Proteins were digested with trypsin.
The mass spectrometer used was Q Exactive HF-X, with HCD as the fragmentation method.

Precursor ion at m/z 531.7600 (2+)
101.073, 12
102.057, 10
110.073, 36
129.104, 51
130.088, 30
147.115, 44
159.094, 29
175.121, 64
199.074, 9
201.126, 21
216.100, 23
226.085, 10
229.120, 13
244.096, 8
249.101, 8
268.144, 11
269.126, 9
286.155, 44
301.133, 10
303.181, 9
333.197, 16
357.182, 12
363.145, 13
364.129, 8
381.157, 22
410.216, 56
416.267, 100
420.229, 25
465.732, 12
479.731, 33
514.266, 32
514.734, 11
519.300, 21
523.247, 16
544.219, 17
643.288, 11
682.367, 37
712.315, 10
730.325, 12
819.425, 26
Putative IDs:
* NEHYVSWK 0.99
Modified residues: none; Calculated monoisotopic mass: 1061.4930 Da; Bonds covered: 6 of 7; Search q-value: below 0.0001; Observed mass: 1061.505 Da; Stretches of unproven order: N1-E2
Assigned peaks: {"102.057": "imm E", "110.073": "imm H", "129.104": "y(1)-H2O", "130.088": "y(1)-NH3", "147.115": "y(1)", "159.094": "imm W", "216.100": "a(2)", "226.085": "b(2)-H2O", "244.096": "b(2)", "301.133": "int HY", "333.197": "y(2)", "363.145": "b(3)-H2O", "364.129": "b(3)-NH3", "381.157": "b(3)", "410.216": "y(6) 2+", "420.229": "y(3)", "465.732": "y(7)-H2O 2+", "519.300": "y(4)", "523.247": "prec-NH3 2+", "544.219": "b(4)", "643.288": "b(5)", "682.367": "y(5)", "712.315": "b(6)-H2O", "730.325": "b(6)", "819.425": "y(6)"}